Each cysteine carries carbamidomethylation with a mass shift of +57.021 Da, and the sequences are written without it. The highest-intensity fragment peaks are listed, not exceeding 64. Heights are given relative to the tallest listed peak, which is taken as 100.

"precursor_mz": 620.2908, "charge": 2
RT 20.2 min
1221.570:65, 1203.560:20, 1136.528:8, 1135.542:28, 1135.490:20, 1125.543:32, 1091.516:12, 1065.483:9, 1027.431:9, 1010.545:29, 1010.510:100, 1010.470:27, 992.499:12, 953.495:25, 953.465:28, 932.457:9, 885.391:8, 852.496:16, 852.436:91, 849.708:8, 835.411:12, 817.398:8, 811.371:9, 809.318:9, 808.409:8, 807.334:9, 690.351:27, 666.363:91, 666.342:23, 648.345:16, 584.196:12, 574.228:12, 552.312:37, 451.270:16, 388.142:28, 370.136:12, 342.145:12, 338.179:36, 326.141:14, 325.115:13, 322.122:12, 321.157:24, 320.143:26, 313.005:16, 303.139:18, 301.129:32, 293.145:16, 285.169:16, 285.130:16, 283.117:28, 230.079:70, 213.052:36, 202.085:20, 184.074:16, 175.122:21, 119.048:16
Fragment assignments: 175.122 (y1), 338.179 (y2), 451.270 (y3), 552.312 (y4), 666.363 (y5), 852.436 (y6), 953.495 (y7), 1010.510 (y8), 1125.543 (y9), 230.079 (b2), 388.142 (b4), 574.228 (b5), 1065.483 (b9), 321.157 (y2-NH3), 648.345 (y5-H2O), 835.411 (y6-NH3), 992.499 (y8-H2O), 213.052 (b2-NH3), 370.136 (b4-H2O), 885.391 (b8-NH3), 202.085 (a2), 301.129 (internal WN)
Match: NDGTWNTLYR
Chance of being right: 0.99
Other possibilities: none close
Modified residues: none
Formula: C54H78N16O18
Neutral mass: 1238.567 Da

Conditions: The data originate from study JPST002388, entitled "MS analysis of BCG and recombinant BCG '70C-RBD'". Sample details: organism: Mycobacterium bovis BCG; medium: Sauton medium; extract: SDS-PAGE gel band, in-gel trypsin digest. Proteolysis: trypsin. Instrument = TripleTOF 5600.